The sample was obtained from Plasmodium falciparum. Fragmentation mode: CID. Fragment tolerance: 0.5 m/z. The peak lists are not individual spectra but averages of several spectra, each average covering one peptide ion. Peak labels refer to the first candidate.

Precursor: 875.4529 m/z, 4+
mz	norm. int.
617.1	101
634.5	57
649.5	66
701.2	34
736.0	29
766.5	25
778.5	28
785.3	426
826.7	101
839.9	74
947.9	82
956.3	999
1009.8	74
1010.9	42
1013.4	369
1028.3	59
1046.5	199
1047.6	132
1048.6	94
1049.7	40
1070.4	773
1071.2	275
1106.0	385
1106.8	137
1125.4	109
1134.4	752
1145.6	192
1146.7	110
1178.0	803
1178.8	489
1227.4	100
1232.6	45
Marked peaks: y17^2+ = 956.3, y19^2+ +DI = 1070.4, y21^2+ +GA = 1134.4, y22^2+ +S = 1178.0, y23^2+ +V = 1227.4, b9 = 1046.5, b10 +V = 1145.6, b11 +S = 1232.6, b11^2+ = 617.1, b19^2+ = 1009.8, y14^2+ or y22^3+ = 785.3, y20^2+ or y30^3+ = 1106.0, b9 isotope = 1047.6, b10 isotope = 1146.7
Best candidate: SPNVKDEIYVSGADIENVSLTAALIHQSVLC(+57.02)R, probability 90%
Modified residues: carbamidomethylation on C31
Calculated mass: 3497.7824 Da
Explained intensity: 71%
Order taken from the database: S1-Y9, G12-A13, D14-I15, E16-S19, L20-R32